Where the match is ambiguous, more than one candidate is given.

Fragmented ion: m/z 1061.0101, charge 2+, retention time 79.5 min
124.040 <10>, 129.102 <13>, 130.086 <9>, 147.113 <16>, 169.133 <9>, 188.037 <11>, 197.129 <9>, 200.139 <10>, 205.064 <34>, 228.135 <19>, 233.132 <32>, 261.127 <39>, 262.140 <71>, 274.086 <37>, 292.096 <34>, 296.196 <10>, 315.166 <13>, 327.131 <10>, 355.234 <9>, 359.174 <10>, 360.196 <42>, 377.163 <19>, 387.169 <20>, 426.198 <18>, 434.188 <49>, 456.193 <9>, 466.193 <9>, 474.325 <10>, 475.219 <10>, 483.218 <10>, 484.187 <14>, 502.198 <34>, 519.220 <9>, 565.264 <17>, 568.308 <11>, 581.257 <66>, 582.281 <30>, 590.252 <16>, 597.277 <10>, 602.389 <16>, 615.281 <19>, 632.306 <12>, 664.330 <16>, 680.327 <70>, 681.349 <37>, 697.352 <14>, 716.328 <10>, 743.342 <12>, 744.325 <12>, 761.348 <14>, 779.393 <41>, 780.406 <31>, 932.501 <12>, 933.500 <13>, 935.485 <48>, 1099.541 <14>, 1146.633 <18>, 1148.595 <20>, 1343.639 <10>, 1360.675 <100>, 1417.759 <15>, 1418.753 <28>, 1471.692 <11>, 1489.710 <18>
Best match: GM[Oxidation]SLNLEPDNVGVVVFGN[Deamidated]DK [very strong, 99%]
PTMs: oxidation on M2 and deamidation on N18 | Precursor mass error: -1.9 ppm | Explained intensity: 63% | Bonds covered: 14 of 19 | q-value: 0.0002 | Source protein: ATP synthase F(1) complex subunit alpha, mitochondrial (ATP5F1A, P25705) | Residues: 104-123 | Protein's organism: Homo sapiens | Observed mass: 2120.006 Da
Annotated peaks:
y13: 1360.675
y2: 262.140
y6: 680.327
y5: 581.257
y4: 434.188
y9: 935.485
y7: 779.393
b3-H2O: 274.086
b5-NH3: 502.198
b2: 205.064
b3: 292.096
b4-H2O: 387.169
y11: 1148.595
b6-NH3: 615.281
int. LN: 228.135
y3: 377.163
y14: 1489.710
int. PDNV: 426.198
y1: 147.113
b7: 761.348
b7-CH4SO: 697.352
y1-H2O: 129.102
int. SLN: 315.166
b7-NH3: 744.325
b7-H2O: 743.342
b6: 632.306
b6-CH4SO: 568.308
y13-NH3: 1343.639
int. PDN: 327.131
int. PDNVG: 483.218
int. LN-CO: 200.139
y1-NH3: 130.086
int. VGVV: 355.234
b5: 519.220

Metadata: Sample organism: Homo sapiens. Recorded for this sample: strain: VCaP; material: prostate cancer cell line. Proteolytic enzyme: trypsin. Spectra were recorded on Q Exactive Plus using HCD fragmentation.